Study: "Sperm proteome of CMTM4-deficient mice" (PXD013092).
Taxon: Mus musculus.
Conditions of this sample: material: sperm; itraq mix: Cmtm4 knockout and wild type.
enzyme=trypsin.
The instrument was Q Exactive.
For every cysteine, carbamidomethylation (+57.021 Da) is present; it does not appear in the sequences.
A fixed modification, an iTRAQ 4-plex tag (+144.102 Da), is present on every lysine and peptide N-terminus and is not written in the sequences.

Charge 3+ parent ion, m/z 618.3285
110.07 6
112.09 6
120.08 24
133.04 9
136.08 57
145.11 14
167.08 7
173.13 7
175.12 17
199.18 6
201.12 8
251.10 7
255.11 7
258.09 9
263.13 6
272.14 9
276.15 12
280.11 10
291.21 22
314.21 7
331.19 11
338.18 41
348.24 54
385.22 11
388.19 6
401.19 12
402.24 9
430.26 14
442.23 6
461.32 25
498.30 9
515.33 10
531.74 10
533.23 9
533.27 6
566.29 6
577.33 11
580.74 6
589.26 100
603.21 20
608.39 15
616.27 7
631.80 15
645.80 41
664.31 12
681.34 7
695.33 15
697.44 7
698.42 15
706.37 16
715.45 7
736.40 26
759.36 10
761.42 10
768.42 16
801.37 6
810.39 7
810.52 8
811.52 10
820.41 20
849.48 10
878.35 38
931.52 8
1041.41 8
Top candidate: WVFENPSLGILDYR (very strong)
Bond coverage: 10 of 13 | Taxon: Mus musculus
Explained peaks:
110.07 6 unknown
112.09 6 imm(R-NH3)
120.08 24 imm(F)
133.04 9 unknown
136.08 57 imm(Y)
145.11 14 tag ion
167.08 7 unknown
173.13 7 unknown
175.12 17 y_1
199.18 6 unknown
201.12 8 unknown
251.10 7 unknown
255.11 7 unknown
258.09 9 unknown
263.13 6 unknown
272.14 9 unknown
276.15 12 unknown
280.11 10 unknown
291.21 22 unknown
314.21 7 unknown
331.19 11 b_1
338.18 41 y_2
348.24 54 unknown
385.22 11 unknown
388.19 6 unknown
401.19 12 unknown
402.24 9 unknown
430.26 14 b_2
442.23 6 unknown
461.32 25 unknown
498.30 9 unknown
515.33 10 unknown
531.74 10 unknown
533.23 9 unknown
533.27 6 unknown
566.29 6 y_4
577.33 11 b_3
580.74 6 unknown
589.26 100 unknown
603.21 20 unknown
608.39 15 unknown
616.27 7 unknown
631.80 15 unknown
645.80 41 unknown
664.31 12 unknown
681.34 7 unknown
695.33 15 unknown
697.44 7 unknown
698.42 15 unknown
706.37 16 b_4
715.45 7 unknown
736.40 26 y_6
759.36 10 unknown
761.42 10 unknown
768.42 16 unknown
801.37 6 unknown
810.39 7 unknown
810.52 8 unknown
811.52 10 unknown
820.41 20 b_5
849.48 10 y_7
878.35 38 unknown
931.52 8 unknown
1041.41 8 unknown